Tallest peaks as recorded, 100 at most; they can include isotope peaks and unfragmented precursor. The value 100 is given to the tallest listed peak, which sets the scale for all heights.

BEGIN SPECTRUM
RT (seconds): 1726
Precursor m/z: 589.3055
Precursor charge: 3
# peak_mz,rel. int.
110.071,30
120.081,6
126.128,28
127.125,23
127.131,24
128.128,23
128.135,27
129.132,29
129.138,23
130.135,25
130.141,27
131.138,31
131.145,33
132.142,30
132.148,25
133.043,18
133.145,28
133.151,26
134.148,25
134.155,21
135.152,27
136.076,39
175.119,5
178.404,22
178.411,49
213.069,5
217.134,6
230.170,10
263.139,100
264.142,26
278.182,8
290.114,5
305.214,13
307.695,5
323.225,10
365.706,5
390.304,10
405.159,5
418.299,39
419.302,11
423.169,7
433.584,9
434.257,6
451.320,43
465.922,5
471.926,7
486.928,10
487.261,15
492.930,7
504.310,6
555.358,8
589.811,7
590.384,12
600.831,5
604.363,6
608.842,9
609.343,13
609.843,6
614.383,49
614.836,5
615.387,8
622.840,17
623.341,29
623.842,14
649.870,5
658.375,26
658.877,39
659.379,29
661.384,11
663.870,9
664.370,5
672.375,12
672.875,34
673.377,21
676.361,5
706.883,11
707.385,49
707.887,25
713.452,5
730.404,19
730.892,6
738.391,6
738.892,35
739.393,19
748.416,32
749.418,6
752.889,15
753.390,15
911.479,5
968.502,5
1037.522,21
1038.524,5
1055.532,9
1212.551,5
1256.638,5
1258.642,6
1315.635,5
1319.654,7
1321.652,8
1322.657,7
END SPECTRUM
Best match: [+304.2071]-IHTGDRPYVC[+57.0215]PF, near certain
Share of listed intensity explained: 47%
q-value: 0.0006
Neutral mass: 1764.895 Da
Termini: one end was not made by the enzyme
Order not shown by the fragments: T3-Y8, P11-F12
Peak assignments: 263.14 is y2, 136.08 is immonium Y, 418.30 is b1, 131.15 is tag reporter, 131.14 is tag reporter, 132.14 is tag reporter, 110.07 is immonium H, 129.13 is tag reporter, 126.13 is tag reporter, 133.15 is tag reporter, 128.14 is tag reporter, 130.14 is tag reporter, 135.15 is tag reporter, 133.15 is tag reporter, 264.14 is y2 13C, 134.15 is tag reporter, 130.14 is tag reporter, 132.15 is tag reporter, 127.13 is tag reporter, 128.13 is tag reporter, 127.13 is tag reporter, 129.14 is tag reporter, 134.16 is tag reporter, 133.04 is immonium C(cam), 622.84 is b8^2+, 305.21 is whole tag, 672.38 is b9^2+, 419.30 is b1 13C, 390.30 is a1, 278.18 is b2^2+, 555.36 is b2, 423.17 is y3, 120.08 is immonium F, 405.16 is y3-H2O

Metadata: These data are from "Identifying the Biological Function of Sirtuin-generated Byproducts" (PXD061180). The specimen is from Homo sapiens. Experimental condition: strain: HCT116; material: cell lysate; extract: soluble fraction after 48-58 °C heat gradient; multiplexed treatments: water control, O-acetyl-ADP-ribose, ADP-ribose, nicotinamide, NAD, AMP (1 mM each). Proteolysis was carried out with trypsin. Mass spectrometer: Orbitrap Fusion Lumos. Fragmentation method: HCD.